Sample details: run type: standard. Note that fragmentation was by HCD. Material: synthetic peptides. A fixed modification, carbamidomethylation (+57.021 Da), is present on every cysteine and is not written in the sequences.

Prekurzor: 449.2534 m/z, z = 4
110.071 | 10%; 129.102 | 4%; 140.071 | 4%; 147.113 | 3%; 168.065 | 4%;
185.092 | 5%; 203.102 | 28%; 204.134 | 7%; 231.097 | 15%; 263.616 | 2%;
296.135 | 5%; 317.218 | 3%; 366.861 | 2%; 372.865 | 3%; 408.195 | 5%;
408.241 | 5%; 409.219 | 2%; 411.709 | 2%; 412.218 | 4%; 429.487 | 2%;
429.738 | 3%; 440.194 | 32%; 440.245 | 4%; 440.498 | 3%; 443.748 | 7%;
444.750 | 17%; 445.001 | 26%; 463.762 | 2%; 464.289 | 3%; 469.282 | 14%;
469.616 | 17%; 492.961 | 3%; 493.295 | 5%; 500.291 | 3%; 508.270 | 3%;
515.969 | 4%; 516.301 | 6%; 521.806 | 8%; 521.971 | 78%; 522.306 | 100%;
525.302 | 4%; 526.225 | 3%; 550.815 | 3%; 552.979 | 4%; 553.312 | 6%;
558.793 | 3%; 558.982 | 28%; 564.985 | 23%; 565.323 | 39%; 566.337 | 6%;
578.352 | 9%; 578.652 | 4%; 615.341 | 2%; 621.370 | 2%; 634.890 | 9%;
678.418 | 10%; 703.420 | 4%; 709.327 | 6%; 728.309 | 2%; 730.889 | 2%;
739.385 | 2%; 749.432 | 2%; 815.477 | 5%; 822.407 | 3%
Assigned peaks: 147.113 (y1) | 204.134 (y2) | 317.218 (y3) | 464.289 (y4) | 678.418 (y6) | 815.477 (y7) | 408.241 (y7^2+) | 521.806 (y9^2+) | 578.352 (y10^2+) | 634.890 (y11^2+) | 703.420 (y12^2+) | 469.282 (y12^3+) | 492.961 (y13^3+) | 521.971 (y14^3+) | 564.985 (y15^3+) | 231.097 (b2) | 526.225 (b5) | 263.616 (b5^2+) | 558.793 (b10^2+) | 372.865 (b10^3+) | 615.341 (b11^2+) | 129.102 (y1-H2O) | 463.762 (y8-NH3^2+) | 203.102 (a2) | 444.750 (p-H2O^4+) | 445.001 (p-NH3^4+) | 296.135 (SAH internal) | 409.219 (SAHL internal) | 110.071 (H immonium) | 469.616 (y12^3+ isotope) | 493.295 (y13^3+ isotope) | 522.306 (y14^3+ isotope) | 565.323 (y15^3+ isotope)
Top hit: TESAHLIVQHLTFLGK, 99%
PTMs: none; Chemical formula: C82H132N22O23; Theoretical neutral mass: 1792.9836 Da; Share of listed intensity explained: 73%; Residues the ladder does not order: V8-Q9